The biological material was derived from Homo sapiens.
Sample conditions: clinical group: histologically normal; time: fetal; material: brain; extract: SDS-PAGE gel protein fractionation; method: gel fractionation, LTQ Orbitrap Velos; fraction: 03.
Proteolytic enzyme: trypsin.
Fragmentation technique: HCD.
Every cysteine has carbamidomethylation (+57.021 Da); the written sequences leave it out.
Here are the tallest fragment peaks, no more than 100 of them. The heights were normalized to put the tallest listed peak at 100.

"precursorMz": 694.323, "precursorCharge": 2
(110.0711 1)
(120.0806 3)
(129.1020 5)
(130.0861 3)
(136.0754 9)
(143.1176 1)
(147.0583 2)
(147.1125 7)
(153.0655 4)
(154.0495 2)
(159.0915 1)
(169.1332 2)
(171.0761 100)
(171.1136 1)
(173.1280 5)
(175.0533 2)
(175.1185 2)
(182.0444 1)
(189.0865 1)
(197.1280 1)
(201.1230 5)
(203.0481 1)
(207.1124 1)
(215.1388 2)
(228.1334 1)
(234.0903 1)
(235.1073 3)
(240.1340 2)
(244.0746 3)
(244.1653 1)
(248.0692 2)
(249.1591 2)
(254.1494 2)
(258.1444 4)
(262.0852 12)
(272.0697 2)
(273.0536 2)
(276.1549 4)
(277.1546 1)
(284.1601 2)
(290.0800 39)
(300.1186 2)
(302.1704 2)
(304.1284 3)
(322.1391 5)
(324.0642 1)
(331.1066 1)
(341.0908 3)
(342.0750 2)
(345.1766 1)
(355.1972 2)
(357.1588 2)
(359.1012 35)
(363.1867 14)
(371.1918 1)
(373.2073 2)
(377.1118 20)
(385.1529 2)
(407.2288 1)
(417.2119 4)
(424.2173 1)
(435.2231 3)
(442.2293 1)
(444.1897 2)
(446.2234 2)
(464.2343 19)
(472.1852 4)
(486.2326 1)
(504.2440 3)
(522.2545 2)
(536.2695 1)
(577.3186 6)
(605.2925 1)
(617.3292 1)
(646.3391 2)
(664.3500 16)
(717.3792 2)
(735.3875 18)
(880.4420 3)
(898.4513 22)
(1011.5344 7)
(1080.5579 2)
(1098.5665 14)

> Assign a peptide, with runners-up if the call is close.
(carb)-DMSLYASLTSEK
P(correct): 99%

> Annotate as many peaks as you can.
y1 147.1125, y2 276.1549, y3 363.1867, y4 464.2343, y5 577.3186, y6 664.3500, y7 735.3875, y8 898.4513, y9 1011.5344, y10 1098.5665, b2 290.0800, b3 377.1118, y1-18 129.1020, y1-17 130.0861, y2-18 258.1444, y3-18 345.1766, y4-18 446.2234, y6-18 646.3391, y7-18 717.3792, y8-18 880.4420, y10-18 1080.5579, b2-18 272.0697, b3-18 359.1012, b4-18 472.1852, a2 262.0852, TS-18 internal 171.0761, SL-28 internal 173.1280, TS internal 189.0865, LT-18 internal 197.1280, SL internal 201.1230, YA-28 internal 207.1124, LT internal 215.1388, YA internal 235.1073, LY-28 internal 249.1591, LY internal 277.1546, SLT-18 internal 284.1601, SLT internal 302.1704, YAS-18 internal 304.1284, YAS internal 322.1391, ASLT internal 373.2073, SLYA internal 435.2231, Y immonium 136.0754

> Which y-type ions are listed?
y1, y2, y3, y4, y5, y6, y7, y8, y9 and y10.